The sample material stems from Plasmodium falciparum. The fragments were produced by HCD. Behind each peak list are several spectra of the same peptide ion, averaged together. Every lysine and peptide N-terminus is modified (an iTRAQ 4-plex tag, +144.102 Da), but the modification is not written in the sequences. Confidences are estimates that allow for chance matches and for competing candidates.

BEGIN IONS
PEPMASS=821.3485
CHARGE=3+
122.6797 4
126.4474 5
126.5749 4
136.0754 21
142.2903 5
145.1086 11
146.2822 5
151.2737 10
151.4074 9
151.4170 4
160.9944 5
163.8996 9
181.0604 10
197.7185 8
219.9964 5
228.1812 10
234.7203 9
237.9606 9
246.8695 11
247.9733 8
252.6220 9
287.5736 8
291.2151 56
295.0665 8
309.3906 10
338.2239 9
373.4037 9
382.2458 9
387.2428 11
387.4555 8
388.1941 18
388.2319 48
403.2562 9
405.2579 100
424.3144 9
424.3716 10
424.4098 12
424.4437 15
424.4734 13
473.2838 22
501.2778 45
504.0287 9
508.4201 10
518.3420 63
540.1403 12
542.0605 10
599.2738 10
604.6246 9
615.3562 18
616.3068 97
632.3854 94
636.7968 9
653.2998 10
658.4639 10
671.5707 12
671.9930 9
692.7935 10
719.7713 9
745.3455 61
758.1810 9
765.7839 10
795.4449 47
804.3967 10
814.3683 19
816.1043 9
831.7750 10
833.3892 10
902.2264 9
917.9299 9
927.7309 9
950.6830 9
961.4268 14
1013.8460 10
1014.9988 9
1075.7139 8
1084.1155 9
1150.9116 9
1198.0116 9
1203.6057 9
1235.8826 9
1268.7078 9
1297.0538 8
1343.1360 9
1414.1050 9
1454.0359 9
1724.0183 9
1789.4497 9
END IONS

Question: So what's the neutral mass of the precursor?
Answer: Mass (neutral) 2461.024 Da, computed as (m/z − 1.00728) × 3.

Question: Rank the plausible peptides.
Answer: ENLDESENM[Oxidation]S[Phospho]DYYNINK, good or ENLDESENM[Oxidation]SDY[Phospho]YNINK, speculative
The site of the modification is ambiguous.

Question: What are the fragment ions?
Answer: y1 = 291.22, y2 = 405.26, y3 = 518.34, y4 = 632.39, y5 = 795.44, b2 = 388.19, b3 = 501.28, b4 = 616.31, b5 = 745.35, b7 = 961.43, y2-H2O = 387.24, y2-NH3 = 388.23, y4-NH3 = 615.36, b4-NH3 = 599.27, b6-H2O = 814.37, a3 = 473.28, immonium Y = 136.08, intact tag = 145.11

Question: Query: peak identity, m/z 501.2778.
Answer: m/z 501.2778 is assigned as b3, that is, the first 3 residues (ENL), charge 1+.